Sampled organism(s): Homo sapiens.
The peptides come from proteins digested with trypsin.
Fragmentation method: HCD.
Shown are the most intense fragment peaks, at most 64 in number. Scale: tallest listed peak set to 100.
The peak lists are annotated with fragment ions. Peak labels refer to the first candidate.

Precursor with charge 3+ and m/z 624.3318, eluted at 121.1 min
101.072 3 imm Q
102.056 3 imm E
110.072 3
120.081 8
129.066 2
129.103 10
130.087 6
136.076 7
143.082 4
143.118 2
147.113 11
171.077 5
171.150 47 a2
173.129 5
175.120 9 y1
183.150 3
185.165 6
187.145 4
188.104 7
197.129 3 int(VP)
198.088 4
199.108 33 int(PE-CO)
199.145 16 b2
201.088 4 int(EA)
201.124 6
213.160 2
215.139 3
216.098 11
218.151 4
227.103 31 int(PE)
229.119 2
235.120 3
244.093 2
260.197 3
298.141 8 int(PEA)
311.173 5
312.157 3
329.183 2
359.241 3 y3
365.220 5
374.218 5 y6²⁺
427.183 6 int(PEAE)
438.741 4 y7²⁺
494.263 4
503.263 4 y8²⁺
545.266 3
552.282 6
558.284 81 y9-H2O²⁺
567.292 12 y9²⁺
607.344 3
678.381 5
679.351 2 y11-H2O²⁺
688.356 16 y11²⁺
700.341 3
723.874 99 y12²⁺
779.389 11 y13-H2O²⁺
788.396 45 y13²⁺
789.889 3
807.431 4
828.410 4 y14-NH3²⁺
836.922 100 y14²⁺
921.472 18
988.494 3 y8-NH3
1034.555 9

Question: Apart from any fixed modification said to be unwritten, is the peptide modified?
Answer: No, nothing to report.

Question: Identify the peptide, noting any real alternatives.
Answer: VVPEAELQEETMRIAR [0.99]

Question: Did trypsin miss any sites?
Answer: n = 1; after R13.